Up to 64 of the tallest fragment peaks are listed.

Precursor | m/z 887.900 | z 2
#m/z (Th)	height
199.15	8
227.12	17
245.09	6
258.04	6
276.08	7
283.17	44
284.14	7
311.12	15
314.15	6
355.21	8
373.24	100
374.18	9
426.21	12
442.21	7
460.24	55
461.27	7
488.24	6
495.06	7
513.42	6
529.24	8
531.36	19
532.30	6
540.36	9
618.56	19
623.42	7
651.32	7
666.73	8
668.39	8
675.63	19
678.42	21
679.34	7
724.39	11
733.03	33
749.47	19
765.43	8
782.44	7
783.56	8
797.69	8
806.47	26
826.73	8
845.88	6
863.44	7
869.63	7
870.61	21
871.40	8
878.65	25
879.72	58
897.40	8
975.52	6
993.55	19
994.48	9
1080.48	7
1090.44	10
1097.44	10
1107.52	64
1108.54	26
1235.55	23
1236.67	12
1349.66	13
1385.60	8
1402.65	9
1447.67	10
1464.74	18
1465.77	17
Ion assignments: [(276.08, "y2"), (283.17, "a2"), (311.12, "b2"), (355.21, "y3-H2O"), (373.24, "y3"), (374.18, "y3 isotope"), (426.21, "b3"), (442.21, "y4-H2O"), (460.24, "y4"), (461.27, "y4 isotope"), (488.24, "y9-H2O^2+"), (513.42, "y5-H2O"), (531.36, "y5"), (532.30, "y5 isotope"), (540.36, "b4"), (618.56, "y11^2+"), (651.32, "b5-NH3"), (668.39, "b5"), (675.63, "y12^2+"), (678.42, "y6"), (679.34, "y6 isotope"), (733.03, "y13^2+"), (749.47, "y7"), (765.43, "b6-NH3"), (782.44, "b6"), (806.47, "y14^2+"), (897.40, "b7"), (975.52, "y9-H2O"), (993.55, "y9"), (994.48, "y9 isotope"), (1080.48, "b9-NH3"), (1090.44, "y10-NH3"), (1097.44, "b9"), (1107.52, "y10"), (1108.54, "y10 isotope"), (1235.55, "y11"), (1236.67, "y11 isotope"), (1349.66, "y12"), (1385.60, "b12-NH3"), (1402.65, "b12"), (1447.67, "y13-NH3"), (1464.74, "y13"), (1465.77, "y13 isotope")]
Ranking:
1) YFDNKNDEAFASPEK, probability 99%
Modifications: none
Calculated mass: 1773.7846 Da
Matched intensity: 76%
Stretches of unproven order: E14-K15

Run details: Sample conditions: organism: enrichment culture (Acetobacterium wieringae and Comamonas sp.); material: cells; medium: H2/bicarbonate minimal medium; treatment: isoprene; time: 10 days. The sample was digested using trypsin. Instrument: Orbitrap Fusion Lumos; fragmentation: HCD. Fragments were measured at unit resolution, so match them within 0.5 m/z.